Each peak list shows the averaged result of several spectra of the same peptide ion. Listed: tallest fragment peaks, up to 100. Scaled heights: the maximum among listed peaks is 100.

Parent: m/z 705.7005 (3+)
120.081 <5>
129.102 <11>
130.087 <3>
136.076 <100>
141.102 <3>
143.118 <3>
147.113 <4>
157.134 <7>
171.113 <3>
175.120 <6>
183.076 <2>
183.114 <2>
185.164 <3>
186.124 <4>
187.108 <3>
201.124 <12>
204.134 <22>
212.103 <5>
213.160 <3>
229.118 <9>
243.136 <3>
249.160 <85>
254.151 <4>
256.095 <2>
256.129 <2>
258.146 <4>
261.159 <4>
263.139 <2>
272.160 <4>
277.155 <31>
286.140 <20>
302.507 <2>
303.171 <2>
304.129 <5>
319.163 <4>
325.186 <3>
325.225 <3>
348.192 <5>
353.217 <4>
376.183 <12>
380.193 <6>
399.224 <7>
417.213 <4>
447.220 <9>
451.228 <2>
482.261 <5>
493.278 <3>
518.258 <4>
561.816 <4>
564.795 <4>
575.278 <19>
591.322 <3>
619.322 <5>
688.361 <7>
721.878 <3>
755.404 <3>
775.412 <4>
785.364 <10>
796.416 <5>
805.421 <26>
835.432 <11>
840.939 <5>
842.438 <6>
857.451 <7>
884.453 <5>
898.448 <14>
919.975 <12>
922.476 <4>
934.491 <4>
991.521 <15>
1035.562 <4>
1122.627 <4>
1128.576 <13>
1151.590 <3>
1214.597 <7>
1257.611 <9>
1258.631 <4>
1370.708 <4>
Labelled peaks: 120.081 [Imm-F] | 129.102 [y1-H2O] | 130.087 [y1-NH3] | 136.076 [Imm-Y] | 143.118 [internal-IG-CO] | 147.113 [y1] | 171.113 [internal-IG] | 186.124 [y2-H2O] | 187.108 [y2-NH3] | 204.134 [y2] | 243.136 [internal-LE] | 249.160 [a2] | 254.151 [internal-LAS-H2O] | 256.129 [internal-SAP] | 261.159 [internal-FI] | 272.160 [internal-LAS] | 277.155 [b2] | 319.163 [y3] | 348.192 [b3] | 353.217 [internal-PAAL] | 376.183 [y4] | 380.193 [internal-LEH] | 417.213 [b4-H2O] | 447.220 [y5] | 451.228 [internal-ALEH] | 482.261 [internal-PAALE] | 518.258 [y6] | 564.795 [y12²⁺] | 575.278 [y7] | 619.322 [internal-PAALEH] | 688.361 [y8] | 796.416 [y17-H2O²⁺] | 805.421 [y17²⁺] | 835.432 [y9] | 840.939 [y18²⁺] | 884.453 [y19²⁺] | 919.975 [y20²⁺] | 934.491 [y10] | 991.521 [y11] | 1128.576 [y12] | 1370.708 [y14]
Match: YLASAPAALEHGVFIGAAGDGK
Est. probability: 99%
Modifications: none
Calculated monoisotopic mass: 2114.0797 Da
Share of listed intensity explained: 71%
Bonds covered: 17 of 21
Protein: Quinone oxidoreductase 2 (qorB, P39315)
Species: Escherichia coli
Residues the ladder does not order: Y1-L2, P6-A8, L9-E10

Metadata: Origin (species): Escherichia coli. Fragmentation = HCD.